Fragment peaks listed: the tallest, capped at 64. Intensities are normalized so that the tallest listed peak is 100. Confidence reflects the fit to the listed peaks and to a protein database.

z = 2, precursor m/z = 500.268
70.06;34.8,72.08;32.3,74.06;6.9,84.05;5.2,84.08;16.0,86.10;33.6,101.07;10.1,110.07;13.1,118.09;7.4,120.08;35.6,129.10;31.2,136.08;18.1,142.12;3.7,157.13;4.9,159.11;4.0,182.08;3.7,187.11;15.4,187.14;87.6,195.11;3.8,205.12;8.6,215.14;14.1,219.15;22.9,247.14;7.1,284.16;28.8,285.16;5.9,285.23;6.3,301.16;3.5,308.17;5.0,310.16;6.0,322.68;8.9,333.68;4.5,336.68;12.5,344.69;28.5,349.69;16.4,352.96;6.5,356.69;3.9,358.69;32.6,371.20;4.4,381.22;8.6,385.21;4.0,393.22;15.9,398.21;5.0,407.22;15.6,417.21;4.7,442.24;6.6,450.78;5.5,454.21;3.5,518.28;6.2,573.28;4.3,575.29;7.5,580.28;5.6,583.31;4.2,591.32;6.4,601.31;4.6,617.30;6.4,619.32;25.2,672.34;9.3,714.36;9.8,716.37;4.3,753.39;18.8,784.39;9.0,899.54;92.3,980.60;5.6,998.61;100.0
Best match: FVDRTPPPA, probability 98%
Modified residues: none
Formula: C46H70N12O13
Intensity explained: 35%
From protein: Tight junction-associated protein 1 (TJAP1, Q5JTD0)
Taxon: Homo sapiens
Measured neutral mass: 998.521 Da
Residues whose order the peaks leave open: F1-V2, D3-R4, P8-A9
Annotated peaks:
70.06  Imm-P
72.08  Imm-V
74.06  Imm-T
120.08  Imm-F
187.11  y2
219.15  a2
247.14  b2
284.16  y3
301.16  b5-H2O(2+)
310.16  b5(2+)
349.69  b6-H2O(2+)
358.69  b6(2+)
371.20  int(VDR)
381.22  y4
398.21  b7-H2O(2+)
407.22  b7(2+)
518.28  b4
591.32  a5
601.31  b5-H2O
619.32  b5
716.37  b6
753.39  y7

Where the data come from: Organism(s): Homo sapiens. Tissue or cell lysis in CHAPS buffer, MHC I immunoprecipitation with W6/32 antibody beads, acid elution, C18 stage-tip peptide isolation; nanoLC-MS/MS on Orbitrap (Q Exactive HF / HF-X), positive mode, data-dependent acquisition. Sample conditions: extract: MHC class I immunoprecipitated peptides. Peptides analyzed as is, no protease digest.